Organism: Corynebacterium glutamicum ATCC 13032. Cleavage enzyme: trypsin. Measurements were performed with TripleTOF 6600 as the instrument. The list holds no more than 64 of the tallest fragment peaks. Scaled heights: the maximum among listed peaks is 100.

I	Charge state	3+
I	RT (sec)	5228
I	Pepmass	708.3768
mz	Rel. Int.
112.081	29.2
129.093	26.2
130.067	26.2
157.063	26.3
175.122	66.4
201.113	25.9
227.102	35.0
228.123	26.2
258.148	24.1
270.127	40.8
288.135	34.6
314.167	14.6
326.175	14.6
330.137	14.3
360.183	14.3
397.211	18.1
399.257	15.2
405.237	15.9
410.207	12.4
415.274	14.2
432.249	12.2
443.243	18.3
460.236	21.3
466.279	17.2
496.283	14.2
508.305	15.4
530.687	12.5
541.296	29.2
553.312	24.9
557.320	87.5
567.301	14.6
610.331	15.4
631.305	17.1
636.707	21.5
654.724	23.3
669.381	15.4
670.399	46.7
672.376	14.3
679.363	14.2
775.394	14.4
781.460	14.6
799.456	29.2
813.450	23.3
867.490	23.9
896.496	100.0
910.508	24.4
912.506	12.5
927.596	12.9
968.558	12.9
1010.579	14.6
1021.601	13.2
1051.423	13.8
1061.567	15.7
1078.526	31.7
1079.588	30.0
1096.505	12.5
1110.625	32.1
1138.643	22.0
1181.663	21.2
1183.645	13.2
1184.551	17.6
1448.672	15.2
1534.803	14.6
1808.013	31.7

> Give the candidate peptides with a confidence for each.
EWVEEIRATLPELPWVR
How sure: 99%

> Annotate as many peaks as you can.
175.122 is y1 | 557.320 is y4 | 670.399 is y5 | 799.456 is y6 | 896.496 is y7 | 1110.625 is y9 | 1181.663 is y10 | 669.381 is y11^2 | 1808.013 is y15 | 443.243 is y3-17 | 496.283 is y8-18^2 | 781.460 is y13-18^2 | 775.394 is b13-17^2 | 288.135 is a2